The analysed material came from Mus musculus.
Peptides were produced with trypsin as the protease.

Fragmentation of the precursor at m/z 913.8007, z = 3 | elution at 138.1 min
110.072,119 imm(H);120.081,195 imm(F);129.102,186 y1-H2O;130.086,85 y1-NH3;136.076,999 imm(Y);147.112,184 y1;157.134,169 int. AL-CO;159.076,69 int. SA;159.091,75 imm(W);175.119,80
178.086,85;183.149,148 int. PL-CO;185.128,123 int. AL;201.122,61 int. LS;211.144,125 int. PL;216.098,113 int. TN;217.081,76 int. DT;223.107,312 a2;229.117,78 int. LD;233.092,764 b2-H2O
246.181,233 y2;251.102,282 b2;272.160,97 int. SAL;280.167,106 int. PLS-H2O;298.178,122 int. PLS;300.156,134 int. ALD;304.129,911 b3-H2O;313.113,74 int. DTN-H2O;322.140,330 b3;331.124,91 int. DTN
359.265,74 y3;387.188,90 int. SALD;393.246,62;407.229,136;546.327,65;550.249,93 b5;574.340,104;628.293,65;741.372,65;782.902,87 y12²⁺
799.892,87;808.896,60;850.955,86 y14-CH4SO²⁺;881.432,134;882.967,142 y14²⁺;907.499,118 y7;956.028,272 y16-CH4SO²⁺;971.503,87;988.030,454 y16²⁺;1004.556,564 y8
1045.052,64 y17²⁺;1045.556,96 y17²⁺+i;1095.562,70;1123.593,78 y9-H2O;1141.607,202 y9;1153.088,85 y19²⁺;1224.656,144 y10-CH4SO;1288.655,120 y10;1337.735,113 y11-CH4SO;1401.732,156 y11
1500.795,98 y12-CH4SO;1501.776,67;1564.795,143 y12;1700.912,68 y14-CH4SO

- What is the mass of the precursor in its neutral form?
  By the relation M = (m/z − 1.00728) × 3, M is 2738.380 Da.

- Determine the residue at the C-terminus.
  Lysine, K.

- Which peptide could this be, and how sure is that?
  YSALDTNPLSLYIM[+15.9949]HPFWNTIVK
Estimated confidence: 99%
Alternatives: none close

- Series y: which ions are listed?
  y1, y2, y3, y7, y8, y9, y10, y11, y12, y14, y16, y17 and y19.

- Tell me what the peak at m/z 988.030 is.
  The annotation at m/z 988.030 is y16²⁺, which stands for the last 16 residues (PLSLYIMHPFWNTIVK), charge 2+.

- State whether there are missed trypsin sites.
  No missed cleavages.